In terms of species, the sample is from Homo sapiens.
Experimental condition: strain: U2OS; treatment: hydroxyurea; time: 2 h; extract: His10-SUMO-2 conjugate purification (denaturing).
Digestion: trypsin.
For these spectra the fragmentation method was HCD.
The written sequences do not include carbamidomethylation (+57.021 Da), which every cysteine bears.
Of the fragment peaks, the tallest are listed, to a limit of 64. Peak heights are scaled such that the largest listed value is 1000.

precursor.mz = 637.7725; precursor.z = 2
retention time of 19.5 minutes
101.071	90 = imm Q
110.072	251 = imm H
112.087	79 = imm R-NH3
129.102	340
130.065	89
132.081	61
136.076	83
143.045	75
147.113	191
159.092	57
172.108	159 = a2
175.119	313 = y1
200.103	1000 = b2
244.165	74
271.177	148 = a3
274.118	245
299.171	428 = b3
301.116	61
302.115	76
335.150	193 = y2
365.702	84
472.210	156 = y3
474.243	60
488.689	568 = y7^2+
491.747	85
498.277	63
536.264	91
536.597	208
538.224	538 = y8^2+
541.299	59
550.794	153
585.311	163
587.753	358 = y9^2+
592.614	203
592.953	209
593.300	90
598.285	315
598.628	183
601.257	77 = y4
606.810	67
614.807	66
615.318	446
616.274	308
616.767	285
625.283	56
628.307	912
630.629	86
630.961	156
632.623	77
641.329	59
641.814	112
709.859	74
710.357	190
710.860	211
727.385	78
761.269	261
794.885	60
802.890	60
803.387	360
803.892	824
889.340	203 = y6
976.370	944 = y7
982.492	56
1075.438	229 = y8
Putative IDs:
1) (+43.01)-GVVSQCEHCR (near certain)
Theoretical neutral mass: 1273.5292 Da
Error: +1.0 ppm
Explained intensity: 41%
Bonds covered: 8 of 9
Source protein: Zinc finger MYM-type protein 3 (ZMYM3, Q14202)
Neutral mass: 1273.530 Da
Order not fixed by the main ion series: Q5-C6